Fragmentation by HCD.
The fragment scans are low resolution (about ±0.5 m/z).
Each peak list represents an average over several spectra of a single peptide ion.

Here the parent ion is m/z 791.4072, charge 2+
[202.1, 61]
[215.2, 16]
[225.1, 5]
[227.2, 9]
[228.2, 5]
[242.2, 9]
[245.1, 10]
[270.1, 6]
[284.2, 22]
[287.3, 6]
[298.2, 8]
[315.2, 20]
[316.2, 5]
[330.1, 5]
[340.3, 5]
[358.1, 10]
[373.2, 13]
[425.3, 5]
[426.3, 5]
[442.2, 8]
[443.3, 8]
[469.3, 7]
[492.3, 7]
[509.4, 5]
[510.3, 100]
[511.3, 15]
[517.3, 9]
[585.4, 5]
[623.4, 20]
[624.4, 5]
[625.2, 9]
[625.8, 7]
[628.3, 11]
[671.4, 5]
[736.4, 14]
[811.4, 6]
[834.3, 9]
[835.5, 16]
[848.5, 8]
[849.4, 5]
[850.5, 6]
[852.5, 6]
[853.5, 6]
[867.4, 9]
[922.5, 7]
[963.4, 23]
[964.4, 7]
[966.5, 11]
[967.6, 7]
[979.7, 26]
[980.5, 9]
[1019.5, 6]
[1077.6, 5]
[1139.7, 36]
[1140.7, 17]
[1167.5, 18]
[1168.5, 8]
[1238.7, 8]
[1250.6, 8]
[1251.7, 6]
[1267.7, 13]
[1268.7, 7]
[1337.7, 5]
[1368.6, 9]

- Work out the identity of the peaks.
  202.1 (b2), 287.3 (a3), 298.2 (b3-NH3), 315.2 (b3), 425.3 (b4-H2O), 426.3 (b4-NH3), 443.3 (b4), 585.4 (b5-H2O), 623.4 (y5), 624.4 (y5 isotope), 736.4 (y6), 835.5 (y7), 922.5 (y8), 979.7 (y9), 980.5 (y9 isotope), 1139.7 (y10), 1140.7 (y10 isotope), 1250.6 (y11-NH3), 1251.7 (y11-NH3 isotope), 1267.7 (y11), 1268.7 (y11 isotope)

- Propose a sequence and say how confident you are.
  {"SNIQC[+57.0215]GSVLL[+6.0201]PEMK": 0.99}